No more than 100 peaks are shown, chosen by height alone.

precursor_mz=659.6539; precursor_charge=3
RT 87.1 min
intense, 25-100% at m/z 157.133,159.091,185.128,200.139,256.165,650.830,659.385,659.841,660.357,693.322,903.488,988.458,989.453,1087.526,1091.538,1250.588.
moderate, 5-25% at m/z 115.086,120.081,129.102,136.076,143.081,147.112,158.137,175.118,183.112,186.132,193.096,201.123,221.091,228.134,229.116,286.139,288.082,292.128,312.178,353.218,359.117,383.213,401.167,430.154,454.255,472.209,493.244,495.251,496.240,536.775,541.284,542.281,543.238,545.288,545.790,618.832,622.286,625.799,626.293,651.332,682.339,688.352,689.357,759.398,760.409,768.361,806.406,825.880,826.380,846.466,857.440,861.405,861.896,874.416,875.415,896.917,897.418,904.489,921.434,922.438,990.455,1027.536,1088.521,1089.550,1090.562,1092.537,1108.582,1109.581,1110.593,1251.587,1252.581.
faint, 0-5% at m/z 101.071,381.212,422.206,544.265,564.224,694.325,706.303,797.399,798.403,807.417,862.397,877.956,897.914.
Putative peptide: ALAAN[Deamidated]GDIYVNDAFSAAHR, probability 0.99
Chemical formula: C86H129N25O29
Calculated mass: 1975.9388 Da
Bonds covered: 16 of 18
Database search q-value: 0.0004
Measured neutral mass: 1975.940 Da
Fragment matches: 115.086 internal AA-CO | 120.081 immonium F | 136.076 immonium Y | 143.081 internal AA | 157.133 a2 | 158.137 a2 isotope | 175.118 y1 | 185.128 b2 | 186.132 b2 isotope | 201.123 internal DI-CO | 229.116 internal DI | 256.165 b3 | 286.139 internal GDI | 288.082 internal N[Deamidated]GD | 312.178 y2 | 359.117 internal AN[Deamidated]GD | 383.213 y3 | 401.167 internal N[Deamidated]GDI | 454.255 y4 | 541.284 y5 | 544.265 y10^2 | 625.799 y11^2 | 682.339 y12^2 | 688.352 y6 | 689.357 y6 isotope | 759.398 y7 | 768.361 y14^2 | 825.880 y15^2 | 826.380 y15^2 isotope | 861.405 y16^2 | 874.416 y8 | 875.415 y8 isotope | 896.917 y17^2 | 897.418 y17^2 isotope | 897.914 y17^2 2nd isotope | 988.458 y9 | 989.453 y9 isotope | 990.455 y9 2nd isotope | 1087.526 y10 | 1088.521 y10 isotope | 1250.588 y11 | 1251.587 y11 isotope | 1252.581 y11 2nd isotope

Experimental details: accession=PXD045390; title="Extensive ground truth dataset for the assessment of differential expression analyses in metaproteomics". Digestion of the proteins employed trypsin. Instrument used: Orbitrap Exploris 480. Fragmentation used: HCD.